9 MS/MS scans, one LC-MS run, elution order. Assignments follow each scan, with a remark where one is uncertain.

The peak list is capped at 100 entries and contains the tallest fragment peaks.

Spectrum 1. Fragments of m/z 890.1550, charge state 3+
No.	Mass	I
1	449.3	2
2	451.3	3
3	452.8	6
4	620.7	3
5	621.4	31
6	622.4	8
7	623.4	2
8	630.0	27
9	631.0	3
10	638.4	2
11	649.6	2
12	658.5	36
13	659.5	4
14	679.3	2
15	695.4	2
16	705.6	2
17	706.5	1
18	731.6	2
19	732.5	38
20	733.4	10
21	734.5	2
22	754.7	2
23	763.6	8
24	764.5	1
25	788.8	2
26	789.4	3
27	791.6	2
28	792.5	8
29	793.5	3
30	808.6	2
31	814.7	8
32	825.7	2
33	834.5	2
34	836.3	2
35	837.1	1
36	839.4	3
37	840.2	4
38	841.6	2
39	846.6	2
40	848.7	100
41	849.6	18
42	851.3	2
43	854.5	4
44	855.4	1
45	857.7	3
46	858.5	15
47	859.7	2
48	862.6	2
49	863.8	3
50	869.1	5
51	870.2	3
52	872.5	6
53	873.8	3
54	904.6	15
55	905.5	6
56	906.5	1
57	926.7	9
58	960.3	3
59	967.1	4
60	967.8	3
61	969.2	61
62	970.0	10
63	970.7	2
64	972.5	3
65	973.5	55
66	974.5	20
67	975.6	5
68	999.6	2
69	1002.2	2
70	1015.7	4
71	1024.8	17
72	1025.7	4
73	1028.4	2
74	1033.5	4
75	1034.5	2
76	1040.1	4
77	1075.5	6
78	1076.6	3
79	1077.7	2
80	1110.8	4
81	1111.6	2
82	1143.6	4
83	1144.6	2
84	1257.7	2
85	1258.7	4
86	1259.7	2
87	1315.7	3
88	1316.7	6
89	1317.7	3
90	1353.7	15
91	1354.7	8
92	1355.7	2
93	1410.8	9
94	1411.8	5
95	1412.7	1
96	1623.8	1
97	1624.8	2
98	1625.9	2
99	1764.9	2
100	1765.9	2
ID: [TMTpro]-GSP[Oxidation]GIP[Oxidation]GAP[Oxidation]GPIGPP[Oxidation]GSP[Oxidation]GLP[Oxidation]GK[TMTpro]
Confidence: more likely than not, 70%
Precursor neutral mass: 2667.443 Da
Peak labels:
449.3: b2
451.3: y1
452.8: y6^2
621.4: y3
622.4: y3+i
630.0: y10^2
658.5: y11^2
732.5: b5
733.4: b5+i
763.6: y13^2
848.7: y15^2
904.6: y6
905.5: y6+i
969.2: y18^2
973.5: b8
1015.7: b20-18^2
1024.8: b20^2
1110.8: y21^2
1143.6: b10
1144.6: b10+i
1258.7: y10
1259.7: y10+i
1315.7: y11
1353.7: b12
1354.7: b12+i
1410.8: b13
1764.9: b17
1765.9: b17+i

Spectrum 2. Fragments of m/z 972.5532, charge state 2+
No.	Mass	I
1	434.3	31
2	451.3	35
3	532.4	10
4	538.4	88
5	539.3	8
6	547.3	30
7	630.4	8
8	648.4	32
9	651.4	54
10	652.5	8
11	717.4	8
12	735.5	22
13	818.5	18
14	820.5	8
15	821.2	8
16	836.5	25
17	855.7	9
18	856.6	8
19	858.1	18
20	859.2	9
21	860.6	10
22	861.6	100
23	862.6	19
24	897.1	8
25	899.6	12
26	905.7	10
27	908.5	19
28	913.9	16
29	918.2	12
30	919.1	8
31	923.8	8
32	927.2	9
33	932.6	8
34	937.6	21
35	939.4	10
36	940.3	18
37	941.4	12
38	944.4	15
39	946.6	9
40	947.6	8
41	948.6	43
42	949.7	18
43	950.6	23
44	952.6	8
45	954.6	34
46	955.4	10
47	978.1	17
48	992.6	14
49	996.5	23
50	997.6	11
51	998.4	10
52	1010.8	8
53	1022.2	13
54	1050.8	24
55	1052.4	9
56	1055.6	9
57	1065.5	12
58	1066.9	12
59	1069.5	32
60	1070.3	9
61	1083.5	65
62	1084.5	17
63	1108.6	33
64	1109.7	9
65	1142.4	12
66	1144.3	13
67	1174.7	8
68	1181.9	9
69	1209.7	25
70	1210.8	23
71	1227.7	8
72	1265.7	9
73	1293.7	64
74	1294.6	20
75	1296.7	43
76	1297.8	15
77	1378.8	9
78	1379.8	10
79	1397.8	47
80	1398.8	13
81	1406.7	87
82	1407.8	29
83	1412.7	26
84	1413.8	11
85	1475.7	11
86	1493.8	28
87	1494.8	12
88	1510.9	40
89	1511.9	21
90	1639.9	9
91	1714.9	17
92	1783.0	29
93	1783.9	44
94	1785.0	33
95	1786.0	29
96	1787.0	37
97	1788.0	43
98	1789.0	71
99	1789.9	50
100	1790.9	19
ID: [TMTpro]-ELTSTC[Carbamidomethyl]SPIISK[TMTpro]
Confidence: almost certain, 99%
Matched intensity: 56%
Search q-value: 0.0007
Precursor neutral mass: 1943.092 Da
Peak labels:
434.3: b1
451.3: y1
538.4: y2
539.3: y2+i
547.3: b2
630.4: b3-18
648.4: b3
651.4: y3
652.5: y3+i
717.4: b4-18
735.5: b4
818.5: b5-18
836.5: b5
861.6: y5
862.6: y5+i
948.6: y6
949.7: y6+i
996.5: b6
997.6: b6+i
1055.6: a7
1065.5: b7-18
1083.5: b7
1084.5: b7+i
1108.6: y7
1109.7: y7+i
1209.7: y8
1210.8: y8+i
1265.7: a9
1293.7: b9
1294.6: b9+i
1296.7: y9
1297.8: y9+i
1379.8: y10-18
1397.8: y10
1398.8: y10+i
1406.7: b10
1407.8: b10+i
1475.7: b11-18
1493.8: b11
1494.8: b11+i
1510.9: y11
1511.9: y11+i

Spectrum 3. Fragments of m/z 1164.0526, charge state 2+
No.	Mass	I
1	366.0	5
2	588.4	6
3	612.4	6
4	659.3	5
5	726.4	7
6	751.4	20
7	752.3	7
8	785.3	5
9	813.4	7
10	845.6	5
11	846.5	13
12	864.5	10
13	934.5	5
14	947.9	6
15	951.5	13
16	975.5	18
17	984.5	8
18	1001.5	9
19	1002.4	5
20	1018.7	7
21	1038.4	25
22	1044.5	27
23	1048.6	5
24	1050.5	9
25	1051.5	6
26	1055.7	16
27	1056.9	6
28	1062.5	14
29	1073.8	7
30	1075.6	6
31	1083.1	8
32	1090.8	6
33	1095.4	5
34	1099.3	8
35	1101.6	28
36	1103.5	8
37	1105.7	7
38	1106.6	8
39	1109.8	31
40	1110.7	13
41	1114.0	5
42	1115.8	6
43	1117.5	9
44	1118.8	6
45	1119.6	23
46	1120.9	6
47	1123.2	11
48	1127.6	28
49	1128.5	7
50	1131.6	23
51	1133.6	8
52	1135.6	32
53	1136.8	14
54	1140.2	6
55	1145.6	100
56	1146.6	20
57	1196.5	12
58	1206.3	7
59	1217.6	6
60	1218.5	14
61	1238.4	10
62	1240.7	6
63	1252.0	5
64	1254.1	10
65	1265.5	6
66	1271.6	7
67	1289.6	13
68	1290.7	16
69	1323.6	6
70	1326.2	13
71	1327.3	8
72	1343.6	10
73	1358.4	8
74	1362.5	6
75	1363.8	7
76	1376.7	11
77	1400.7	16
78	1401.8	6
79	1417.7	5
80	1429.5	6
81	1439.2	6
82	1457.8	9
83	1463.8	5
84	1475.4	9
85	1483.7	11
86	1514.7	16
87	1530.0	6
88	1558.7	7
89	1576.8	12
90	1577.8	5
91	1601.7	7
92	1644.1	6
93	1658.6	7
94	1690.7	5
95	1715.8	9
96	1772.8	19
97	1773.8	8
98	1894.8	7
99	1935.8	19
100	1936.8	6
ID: [TMTpro]-SYGGGSGGGFSASSLGGGFGGGSR
Confidence: almost certain, 99%
Matched intensity: 38%
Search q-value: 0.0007
Precursor neutral mass: 2326.091 Da
Peak labels:
612.4: b3
726.4: b5
751.4: y9
752.3: y9+i
785.3: a6
813.4: b6
846.5: y10-18
864.5: y10
934.5: y11-17
951.5: y11
984.5: b9
1038.4: y12
1103.5: a10
1109.8: y13
1110.7: y13+i
1131.6: b10
1196.5: y14
1218.5: b11
1271.6: b12-18
1289.6: b12
1343.6: y15
1376.7: b13
1400.7: y16
1401.8: y16+i
1457.8: y17
1463.8: b14
1514.7: y18
1558.7: b15-18
1576.8: b15
1577.8: b15+i
1601.7: y19
1690.7: b17
1715.8: y21
1772.8: y22
1773.8: y22+i
1894.8: b19
1935.8: y23
1936.8: y23+i

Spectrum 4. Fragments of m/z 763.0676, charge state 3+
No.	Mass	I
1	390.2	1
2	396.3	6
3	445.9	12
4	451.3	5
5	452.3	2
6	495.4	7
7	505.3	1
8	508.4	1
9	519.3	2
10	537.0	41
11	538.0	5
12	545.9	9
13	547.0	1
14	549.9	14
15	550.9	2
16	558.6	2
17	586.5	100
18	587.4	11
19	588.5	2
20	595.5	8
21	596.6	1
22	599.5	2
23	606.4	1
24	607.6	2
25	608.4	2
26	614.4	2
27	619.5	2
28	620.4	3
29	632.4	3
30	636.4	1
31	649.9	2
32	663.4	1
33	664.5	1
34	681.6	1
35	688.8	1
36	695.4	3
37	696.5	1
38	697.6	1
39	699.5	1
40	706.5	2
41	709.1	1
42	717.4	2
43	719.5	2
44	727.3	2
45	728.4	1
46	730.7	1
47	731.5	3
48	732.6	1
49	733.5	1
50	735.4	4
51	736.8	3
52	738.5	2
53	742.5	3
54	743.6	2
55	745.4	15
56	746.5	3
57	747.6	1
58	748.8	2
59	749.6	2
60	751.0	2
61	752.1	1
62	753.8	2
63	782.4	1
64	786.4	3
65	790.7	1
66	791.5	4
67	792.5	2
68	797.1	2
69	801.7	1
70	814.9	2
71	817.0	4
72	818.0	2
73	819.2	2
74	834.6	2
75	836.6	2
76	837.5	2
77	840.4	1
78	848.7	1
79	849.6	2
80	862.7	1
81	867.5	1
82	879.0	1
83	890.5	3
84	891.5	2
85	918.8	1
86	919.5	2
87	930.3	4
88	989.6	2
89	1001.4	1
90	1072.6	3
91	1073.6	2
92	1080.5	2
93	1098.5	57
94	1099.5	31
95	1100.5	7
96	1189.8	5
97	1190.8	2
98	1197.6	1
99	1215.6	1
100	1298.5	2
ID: [TMTpro]-TVTNAVVTVPAYFN[Deamidated]DSQR
Confidence: highly likely, 95%
Matched intensity: 54%
Precursor neutral mass: 2286.181 Da
Peak labels:
445.9: b6^2
545.9: b8^2
549.9: y9^2
586.5: b9-18^2
595.5: b9^2
620.4: y5
791.5: b5
792.5: b5+i
834.6: b13^2
890.5: b6
891.5: b6+i
930.3: y7
1072.6: b8-18
1073.6: b8-18+i
1098.5: y9
1099.5: y9+i
1189.8: b9
1190.8: b9+i

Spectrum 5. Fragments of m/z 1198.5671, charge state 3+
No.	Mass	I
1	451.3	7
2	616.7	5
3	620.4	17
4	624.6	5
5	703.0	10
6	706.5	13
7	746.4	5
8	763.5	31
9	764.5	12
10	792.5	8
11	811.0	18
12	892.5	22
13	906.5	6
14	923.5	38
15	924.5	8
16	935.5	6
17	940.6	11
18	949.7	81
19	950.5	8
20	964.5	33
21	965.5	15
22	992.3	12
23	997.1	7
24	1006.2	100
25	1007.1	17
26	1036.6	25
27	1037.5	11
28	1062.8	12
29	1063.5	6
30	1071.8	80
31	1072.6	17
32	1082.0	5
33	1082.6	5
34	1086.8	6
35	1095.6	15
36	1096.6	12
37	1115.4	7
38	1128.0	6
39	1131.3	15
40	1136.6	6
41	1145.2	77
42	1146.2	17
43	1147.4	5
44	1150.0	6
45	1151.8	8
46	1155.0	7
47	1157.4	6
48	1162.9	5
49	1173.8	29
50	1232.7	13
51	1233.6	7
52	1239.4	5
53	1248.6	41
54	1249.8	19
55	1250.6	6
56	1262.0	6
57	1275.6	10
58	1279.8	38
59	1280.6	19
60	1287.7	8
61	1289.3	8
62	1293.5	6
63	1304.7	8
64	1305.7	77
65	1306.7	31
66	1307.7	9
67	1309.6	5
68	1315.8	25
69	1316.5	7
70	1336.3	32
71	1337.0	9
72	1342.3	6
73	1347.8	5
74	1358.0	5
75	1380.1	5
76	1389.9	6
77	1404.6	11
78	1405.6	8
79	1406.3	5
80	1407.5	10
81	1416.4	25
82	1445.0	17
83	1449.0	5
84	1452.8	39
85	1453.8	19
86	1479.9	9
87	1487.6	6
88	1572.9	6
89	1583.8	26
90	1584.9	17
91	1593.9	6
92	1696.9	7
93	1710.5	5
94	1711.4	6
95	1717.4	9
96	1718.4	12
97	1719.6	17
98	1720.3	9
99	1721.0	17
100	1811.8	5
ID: [TMTpro]-SLDQTDMHGDSEYNIMFGPDIC[Carbamidomethyl]GPGTK[TMTpro]
Confidence: almost certain, 99%
Matched intensity: 71%
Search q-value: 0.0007
Precursor neutral mass: 3592.679 Da
Peak labels:
451.3: y1
620.4: b3
703.0: b10^2
706.5: y4
763.5: y5
764.5: y5+i
792.5: y12^2
811.0: b12^2
892.5: b13^2
923.5: y6
924.5: y6+i
940.6: b14-18^2
949.7: b14^2 or y23^3
964.5: b6
965.5: b6+i
992.3: y24^3
1006.2: b15^2
1036.6: y7
1037.5: y7+i
1071.8: b16^2
1095.6: b7 or y17^2
1145.2: b17^2
1173.8: b18^2
1232.7: b8
1233.6: b8+i
1248.6: y9
1249.8: y9+i
1279.8: b20^2
1287.7: y10-18
1305.7: y10
1306.7: y10+i
1315.8: y21^2
1336.3: b21^2
1404.6: b10
1405.6: b10+i
1416.4: b22^2
1445.0: b23^2
1452.8: y11
1453.8: y11+i
1487.6: y24^2
1583.8: y12
1584.9: y12+i
1696.9: y13

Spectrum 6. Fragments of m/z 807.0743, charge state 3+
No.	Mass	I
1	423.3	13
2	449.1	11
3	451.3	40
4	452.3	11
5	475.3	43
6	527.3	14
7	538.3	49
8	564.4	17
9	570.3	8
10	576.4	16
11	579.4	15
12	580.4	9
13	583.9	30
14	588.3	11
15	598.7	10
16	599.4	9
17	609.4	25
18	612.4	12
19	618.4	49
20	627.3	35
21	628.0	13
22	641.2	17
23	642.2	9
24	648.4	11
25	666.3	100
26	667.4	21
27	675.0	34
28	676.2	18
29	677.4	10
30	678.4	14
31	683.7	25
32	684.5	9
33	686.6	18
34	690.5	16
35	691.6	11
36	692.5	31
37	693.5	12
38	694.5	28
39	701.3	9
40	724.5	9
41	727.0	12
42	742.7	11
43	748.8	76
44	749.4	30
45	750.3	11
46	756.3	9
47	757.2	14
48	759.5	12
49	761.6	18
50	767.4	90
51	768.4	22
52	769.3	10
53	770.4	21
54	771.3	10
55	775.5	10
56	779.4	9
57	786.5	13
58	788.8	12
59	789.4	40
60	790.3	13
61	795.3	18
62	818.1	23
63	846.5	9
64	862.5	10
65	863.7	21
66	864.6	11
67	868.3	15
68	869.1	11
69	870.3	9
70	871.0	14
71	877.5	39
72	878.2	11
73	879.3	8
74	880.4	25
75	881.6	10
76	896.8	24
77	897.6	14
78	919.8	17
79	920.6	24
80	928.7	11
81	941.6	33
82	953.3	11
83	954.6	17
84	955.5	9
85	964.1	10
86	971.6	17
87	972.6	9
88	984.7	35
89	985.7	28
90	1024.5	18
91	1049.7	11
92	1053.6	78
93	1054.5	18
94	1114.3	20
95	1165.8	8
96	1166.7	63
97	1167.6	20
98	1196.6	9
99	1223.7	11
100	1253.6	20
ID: [TMTpro]-GITNLC[Trioxidation]VIGGDGSLTGADTFR
Confidence: highly likely, 90%
Matched intensity: 42%
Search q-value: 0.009
Precursor neutral mass: 2418.201 Da
Peak labels:
423.3: y3
475.3: b2
538.3: y4
570.3: y11^2
576.4: b3
609.4: y5
627.3: y13^2
666.3: y6
667.4: y6+i
690.5: b4
727.0: b12^2
767.4: y7
768.4: y7+i
770.4: b13^2
786.5: b5-17
862.5: y8-18
877.5: b15^2
880.4: y8
941.6: b17^2
954.6: b6
955.5: b6+i
1024.5: y10
1049.7: b19^2
1053.6: b7
1054.5: b7+i
1166.7: b8
1167.6: b8+i
1196.6: y12
1223.7: b9
1253.6: y13

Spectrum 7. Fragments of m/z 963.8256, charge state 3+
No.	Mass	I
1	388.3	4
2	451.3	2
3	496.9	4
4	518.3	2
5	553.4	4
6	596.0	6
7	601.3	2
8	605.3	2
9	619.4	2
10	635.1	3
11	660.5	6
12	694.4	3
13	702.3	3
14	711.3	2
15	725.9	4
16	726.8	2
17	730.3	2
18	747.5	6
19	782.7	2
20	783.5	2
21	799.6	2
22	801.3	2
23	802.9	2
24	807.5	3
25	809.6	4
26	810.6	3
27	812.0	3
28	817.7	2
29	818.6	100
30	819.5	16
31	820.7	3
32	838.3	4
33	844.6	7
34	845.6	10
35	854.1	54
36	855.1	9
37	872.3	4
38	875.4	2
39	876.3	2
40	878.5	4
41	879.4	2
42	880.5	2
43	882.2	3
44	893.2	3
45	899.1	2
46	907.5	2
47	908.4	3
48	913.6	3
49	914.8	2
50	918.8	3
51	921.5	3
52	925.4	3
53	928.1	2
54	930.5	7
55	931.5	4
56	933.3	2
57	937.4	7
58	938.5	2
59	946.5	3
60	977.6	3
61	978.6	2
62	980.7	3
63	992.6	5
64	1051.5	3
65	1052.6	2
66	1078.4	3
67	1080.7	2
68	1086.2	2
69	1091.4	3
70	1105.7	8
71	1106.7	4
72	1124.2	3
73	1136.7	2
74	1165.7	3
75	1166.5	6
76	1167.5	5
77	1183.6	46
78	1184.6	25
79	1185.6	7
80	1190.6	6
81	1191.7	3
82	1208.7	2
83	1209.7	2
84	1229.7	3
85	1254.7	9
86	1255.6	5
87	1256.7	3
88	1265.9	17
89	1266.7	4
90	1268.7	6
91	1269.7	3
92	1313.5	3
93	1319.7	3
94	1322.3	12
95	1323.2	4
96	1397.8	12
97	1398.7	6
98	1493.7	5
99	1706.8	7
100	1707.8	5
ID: [TMTpro]-NVSTGDVNVEMNAAPGVDLTQLLNN
Confidence: highly likely, 90%
Matched intensity: 54%
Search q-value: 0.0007
Precursor neutral mass: 2888.455 Da
Peak labels:
518.3: b2
601.3: y5
605.3: b3
702.3: y6
818.6: b13^2
854.1: b14^2
878.5: b6
879.4: b6+i
930.5: y8
931.5: y8+i
977.6: b7
978.6: b7+i
1166.5: y11-17
1167.5: y11-17+i
1183.6: y11
1184.6: y11+i
1190.6: b9
1191.7: b9+i
1254.7: y12
1255.6: y12+i
1265.9: b22^2
1319.7: b10
1322.3: b23^2
1706.8: b14
1707.8: b14+i

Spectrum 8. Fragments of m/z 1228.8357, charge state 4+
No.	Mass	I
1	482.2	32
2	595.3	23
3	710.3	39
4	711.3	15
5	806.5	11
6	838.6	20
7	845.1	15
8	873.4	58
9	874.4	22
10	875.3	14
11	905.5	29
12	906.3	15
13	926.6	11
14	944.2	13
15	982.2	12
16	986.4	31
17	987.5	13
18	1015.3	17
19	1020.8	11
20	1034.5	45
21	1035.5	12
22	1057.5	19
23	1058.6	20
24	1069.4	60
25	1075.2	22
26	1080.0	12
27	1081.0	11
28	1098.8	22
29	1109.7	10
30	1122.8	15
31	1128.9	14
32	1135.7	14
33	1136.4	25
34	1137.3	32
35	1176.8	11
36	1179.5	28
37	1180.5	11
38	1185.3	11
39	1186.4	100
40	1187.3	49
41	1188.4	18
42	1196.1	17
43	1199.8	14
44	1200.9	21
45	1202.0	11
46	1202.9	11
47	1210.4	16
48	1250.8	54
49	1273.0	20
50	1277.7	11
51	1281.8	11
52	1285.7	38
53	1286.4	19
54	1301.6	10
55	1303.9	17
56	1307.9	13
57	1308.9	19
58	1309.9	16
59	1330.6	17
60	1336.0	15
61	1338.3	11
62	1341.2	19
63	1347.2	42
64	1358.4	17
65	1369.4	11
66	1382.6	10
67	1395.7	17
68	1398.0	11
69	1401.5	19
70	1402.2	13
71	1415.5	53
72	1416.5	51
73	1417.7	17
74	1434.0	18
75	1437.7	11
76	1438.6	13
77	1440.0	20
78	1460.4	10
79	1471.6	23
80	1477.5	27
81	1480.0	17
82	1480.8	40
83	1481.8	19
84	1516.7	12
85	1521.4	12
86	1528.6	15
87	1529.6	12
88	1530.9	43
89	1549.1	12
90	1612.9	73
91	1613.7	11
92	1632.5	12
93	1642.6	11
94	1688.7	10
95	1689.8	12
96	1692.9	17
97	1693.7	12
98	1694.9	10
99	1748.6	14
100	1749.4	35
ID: [TMTpro]-VSDTVVEPYNATLSIHQLVEN[Deamidated]TDETYC[Carbamidomethyl]IDNEALYDIC[Carbamidomethyl]FR
Confidence: about even, 45%
Runners-up: [TMTpro]-VSDTVVEPYNATLSIHQLVENTDETYC[Carbamidomethyl]IDN[Deamidated]EALYDIC[Carbamidomethyl]FR (less likely, 35%); [TMTpro]-VSDTVVEPYN[Deamidated]ATLSIHQLVENTDETYC[Carbamidomethyl]IDNEALYDIC[Carbamidomethyl]FR (less likely, 10%)
The fragments leave the site open.
Precursor neutral mass: 4911.314 Da
Peak labels (first sequence):
482.2: y3
595.3: y4
710.3: y5
711.3: y5+i
806.5: b5
873.4: y6
874.4: y6+i
905.5: b6
906.3: b6+i
926.6: y14^2
986.4: y7
987.5: y7+i
1034.5: b7
1035.5: b7+i
1057.5: y8
1080.0: b17^2
1186.4: y9
1187.3: y9+i
1250.8: b20^2
1415.5: y11
1416.5: y11+i
1480.8: b24^2
1528.6: y12
1529.6: y12+i
1612.9: b26^2
1688.7: y13
1689.8: y13+i
1692.9: b27^2
1749.4: b28^2

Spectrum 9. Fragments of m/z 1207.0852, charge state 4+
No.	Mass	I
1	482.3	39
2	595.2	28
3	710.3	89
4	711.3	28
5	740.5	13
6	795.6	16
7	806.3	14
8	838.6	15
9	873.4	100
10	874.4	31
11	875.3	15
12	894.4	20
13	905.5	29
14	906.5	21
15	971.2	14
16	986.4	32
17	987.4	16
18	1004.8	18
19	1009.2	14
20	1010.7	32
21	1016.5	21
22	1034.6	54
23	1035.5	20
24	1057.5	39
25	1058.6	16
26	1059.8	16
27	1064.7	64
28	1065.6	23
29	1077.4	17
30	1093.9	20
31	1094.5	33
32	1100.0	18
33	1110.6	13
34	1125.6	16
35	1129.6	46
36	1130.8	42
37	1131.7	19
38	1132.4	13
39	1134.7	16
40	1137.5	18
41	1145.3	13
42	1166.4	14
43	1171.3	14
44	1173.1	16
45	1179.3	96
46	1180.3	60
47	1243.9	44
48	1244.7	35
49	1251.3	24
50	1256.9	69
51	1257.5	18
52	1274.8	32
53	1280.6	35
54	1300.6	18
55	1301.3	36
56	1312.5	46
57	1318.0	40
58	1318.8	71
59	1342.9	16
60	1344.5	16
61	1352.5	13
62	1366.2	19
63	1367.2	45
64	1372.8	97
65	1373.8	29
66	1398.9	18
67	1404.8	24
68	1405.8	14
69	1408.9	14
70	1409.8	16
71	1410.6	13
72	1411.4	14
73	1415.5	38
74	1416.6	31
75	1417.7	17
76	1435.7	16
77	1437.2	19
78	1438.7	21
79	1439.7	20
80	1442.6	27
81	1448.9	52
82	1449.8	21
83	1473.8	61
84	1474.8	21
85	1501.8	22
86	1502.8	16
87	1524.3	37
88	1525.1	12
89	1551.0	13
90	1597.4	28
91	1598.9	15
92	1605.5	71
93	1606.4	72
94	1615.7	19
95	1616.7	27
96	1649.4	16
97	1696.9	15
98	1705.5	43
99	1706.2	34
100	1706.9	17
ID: [TMTpro]-VSDTVVEPYNATLSVHQLVENTDETYSIDNEALYDIC[Carbamidomethyl]FR as its M+1 isotope
Confidence: more likely than not, 75%
Runners-up: [TMTpro]-VSDTVVEPYNATLSVHQLVEN[Deamidated]TDETYSIDNEALYDIC[Carbamidomethyl]FR (less likely, 10%); [TMTpro]-VSDTVVEPYN[Deamidated]ATLSVHQLVENTDETYSIDNEALYDIC[Carbamidomethyl]FR (less likely, 5%)
Precursor neutral mass: 4824.312 Da (M+1 peak)
Peak labels (first sequence):
482.3: y3
595.2: y4
710.3: y5
711.3: y5+i
806.3: b5
873.4: y6
874.4: y6+i
905.5: b6
906.5: b6+i
986.4: y7
987.4: y7+i
1009.2: b16^2
1016.5: b7-18
1034.6: b7
1035.5: b7+i
1057.5: y8
1058.6: y8+i
1129.6: b18^2
1179.3: b19^2
1243.9: b20^2
1300.6: y10
1404.8: y23^2
1408.9: b23^2
1415.5: y11
1416.6: y11+i
1605.5: b26^2
1615.7: y13
1705.5: b28^2

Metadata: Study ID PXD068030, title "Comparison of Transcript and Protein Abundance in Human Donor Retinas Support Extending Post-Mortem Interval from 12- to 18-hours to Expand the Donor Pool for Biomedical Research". organism=Homo sapiens. Experimental condition: material: retina (macular punch inferior to fovea); mixed in multiplex: post-mortem interval 12 h and 18 h, 7 donors; fraction: high pH fraction 24% acetonitrile. The protease used was trypsin. Measured on Orbitrap Eclipse (CID). Low-resolution MS/MS; allow 0.5 m/z on fragment masses.